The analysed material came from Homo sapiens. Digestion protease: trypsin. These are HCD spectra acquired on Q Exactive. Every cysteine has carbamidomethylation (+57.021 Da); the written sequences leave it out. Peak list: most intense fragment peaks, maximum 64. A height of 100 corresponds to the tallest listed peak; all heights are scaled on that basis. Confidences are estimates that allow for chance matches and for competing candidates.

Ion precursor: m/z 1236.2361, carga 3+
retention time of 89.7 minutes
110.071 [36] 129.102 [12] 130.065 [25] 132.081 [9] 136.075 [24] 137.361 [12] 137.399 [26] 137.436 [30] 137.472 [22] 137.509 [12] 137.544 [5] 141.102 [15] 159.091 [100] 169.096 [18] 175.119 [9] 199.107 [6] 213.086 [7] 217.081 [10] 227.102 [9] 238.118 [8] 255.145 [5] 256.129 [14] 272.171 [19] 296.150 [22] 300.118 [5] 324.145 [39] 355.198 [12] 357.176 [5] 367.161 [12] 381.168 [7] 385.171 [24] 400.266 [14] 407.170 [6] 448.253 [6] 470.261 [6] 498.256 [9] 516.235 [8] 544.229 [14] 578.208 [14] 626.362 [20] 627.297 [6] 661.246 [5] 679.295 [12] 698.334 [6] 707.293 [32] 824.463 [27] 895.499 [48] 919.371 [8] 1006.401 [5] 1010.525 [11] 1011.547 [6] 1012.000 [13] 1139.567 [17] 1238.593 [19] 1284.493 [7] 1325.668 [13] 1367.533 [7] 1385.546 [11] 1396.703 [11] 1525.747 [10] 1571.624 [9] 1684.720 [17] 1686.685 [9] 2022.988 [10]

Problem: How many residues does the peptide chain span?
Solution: 32 residues.

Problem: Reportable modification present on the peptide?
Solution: None to report.

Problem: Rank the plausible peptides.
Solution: HWGYYPDSYDTWIPASEIEASVEDAPTPEKPR
Confidence in the match: 0.99

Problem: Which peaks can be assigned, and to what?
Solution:
imm. W 159.091
y(8) 895.499
b(2) 324.145
imm. H 110.071
b(5) 707.293
y(7) 824.463
imm. Y 136.075
internal PASE 385.171
a(2) 296.150
y(5) 626.362
y(2) 272.171
internal PA 169.096
y(10) 1139.567
internal PA-CO 141.102
b(4) 544.229
y(3) 400.266
internal PAS 256.129
internal PDSYD 578.208
y(12) 1325.668
y(19)^2 1012.000
a(5) 679.295
internal PEK 355.198
y(9) 1010.525
b(11) 1385.546
y(13) 1396.703
y(19) 2022.988
y(14) 1525.747
internal DT 217.081
b(12) 1571.624
internal PASEI 498.256
y(1) 175.119
internal PE 227.102
b(7) 919.371
a(4) 516.235
internal PAS-H2O 238.118
b(10) 1284.493
b(3) 381.168
b(11)-H2O 1367.533
internal PD 213.086
internal WGY 407.170
y(8)^2 448.253
internal PT 199.107
internal PASEIE 627.297
b(8) 1006.401
internal PDS 300.118
y(2)-NH3 255.145